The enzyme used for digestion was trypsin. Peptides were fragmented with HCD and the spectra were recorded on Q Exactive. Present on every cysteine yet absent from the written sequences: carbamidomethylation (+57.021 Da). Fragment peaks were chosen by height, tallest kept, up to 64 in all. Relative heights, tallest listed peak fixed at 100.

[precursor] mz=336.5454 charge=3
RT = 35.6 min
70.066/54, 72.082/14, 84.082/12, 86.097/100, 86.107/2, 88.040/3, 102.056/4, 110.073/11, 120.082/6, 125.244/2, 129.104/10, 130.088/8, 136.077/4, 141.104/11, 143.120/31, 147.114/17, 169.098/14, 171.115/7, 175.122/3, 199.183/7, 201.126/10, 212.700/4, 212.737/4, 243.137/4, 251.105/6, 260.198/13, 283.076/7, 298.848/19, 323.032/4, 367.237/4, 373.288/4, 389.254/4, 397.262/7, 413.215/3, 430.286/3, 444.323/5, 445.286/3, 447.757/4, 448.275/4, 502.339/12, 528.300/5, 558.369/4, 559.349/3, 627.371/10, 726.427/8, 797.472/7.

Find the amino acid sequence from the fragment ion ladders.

The precursor ion (m/z 336.5454, charge 3+) has a neutral mass of 1006.614 Da.

Starting from water plus a proton (19.018), the y series reads from the C-terminus:
y1 147.114: +128.096 = K
y2 260.198: +113.084 = L/I
y3 397.262: +137.064 = H
y4 528.300: +131.038 = M
y5 627.371: +99.071 = V
y6 726.427: +99.056 = V
y7 797.472: +71.045 = A
From the final y ion to the full peptide (MH+): 210.15 = a gap that may be L/I + P (this step gives no order)

These steps get as far as <210.15>AVVMHLK, leaving the gaps open. Mass does not tell L from I, so L stands for either.

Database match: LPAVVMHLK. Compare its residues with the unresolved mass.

LP weighs 210.137, for the gap of 210.15.
Total: 1006.600 Da calculated, 1006.614 Da from the precursor.

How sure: 0.99
Assigned peaks: 86.097 is imm(L/I) | 70.066 is imm(P) | 143.120 is int AV-CO | 298.848 is y8 3+ | 147.114 is y1 | 169.098 is int PA | 72.082 is imm(V) | 260.198 is y2 | 84.082 is imm(K-NH3) | 141.104 is int PA-CO | 110.073 is imm(H) | 129.104 is y1-H2O | 627.371 is y5 | 726.427 is y6 | 130.088 is y1-NH3 | 397.262 is y3 | 171.115 is int AV | 797.472 is y7 | 528.300 is y4 | 367.237 is int PAVV | 447.757 is y8 2+